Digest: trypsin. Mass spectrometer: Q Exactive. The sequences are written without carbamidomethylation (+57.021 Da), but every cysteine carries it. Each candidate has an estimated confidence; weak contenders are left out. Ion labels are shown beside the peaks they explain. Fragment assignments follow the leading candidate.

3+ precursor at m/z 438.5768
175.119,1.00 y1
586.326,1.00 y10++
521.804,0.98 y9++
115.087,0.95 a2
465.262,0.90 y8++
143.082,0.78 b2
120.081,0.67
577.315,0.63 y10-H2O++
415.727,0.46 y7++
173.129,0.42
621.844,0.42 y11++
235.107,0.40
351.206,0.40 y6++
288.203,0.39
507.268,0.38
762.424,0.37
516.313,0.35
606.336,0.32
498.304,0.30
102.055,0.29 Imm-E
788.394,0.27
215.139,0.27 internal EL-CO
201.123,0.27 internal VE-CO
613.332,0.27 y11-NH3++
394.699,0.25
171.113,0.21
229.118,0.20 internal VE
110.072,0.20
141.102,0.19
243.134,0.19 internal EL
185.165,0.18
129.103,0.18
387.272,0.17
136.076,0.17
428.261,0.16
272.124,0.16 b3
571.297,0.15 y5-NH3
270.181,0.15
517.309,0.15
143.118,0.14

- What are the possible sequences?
  AAELVELAEGRR - 0.99

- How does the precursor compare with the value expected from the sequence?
  Computed m/z 438.5772, giving -1.0 ppm error.

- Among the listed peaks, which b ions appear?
  b2 and b3.

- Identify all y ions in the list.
  y1, y6, y7, y8, y9, y10 and y11.